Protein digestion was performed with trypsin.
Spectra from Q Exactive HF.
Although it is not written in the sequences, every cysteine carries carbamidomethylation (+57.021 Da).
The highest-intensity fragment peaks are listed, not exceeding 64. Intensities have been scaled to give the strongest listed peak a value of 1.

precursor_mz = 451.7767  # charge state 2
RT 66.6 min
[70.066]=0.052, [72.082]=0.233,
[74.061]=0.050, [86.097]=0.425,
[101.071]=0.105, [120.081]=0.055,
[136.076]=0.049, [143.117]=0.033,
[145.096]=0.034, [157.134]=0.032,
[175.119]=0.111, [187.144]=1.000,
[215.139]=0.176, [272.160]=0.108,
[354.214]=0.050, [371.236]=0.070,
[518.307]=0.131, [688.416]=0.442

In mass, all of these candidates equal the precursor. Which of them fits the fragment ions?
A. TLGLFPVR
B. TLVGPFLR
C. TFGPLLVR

Choose A, TLGLFPVR. The matched b and y ions number 6 for A, 4 for B and 1 for C.

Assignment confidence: confident, 99%
Fragment annotation:
- 175.119: y1
- 371.236: y3
- 518.307: y4
- 688.416: y6
- 215.139: b2
- 272.160: b3
- 354.214: y3-NH3
- 74.061: a1
- 187.144: a2
- 70.066: imm(P)
- 72.082: imm(V)
- 86.097: imm(L/I)
- 120.081: imm(F)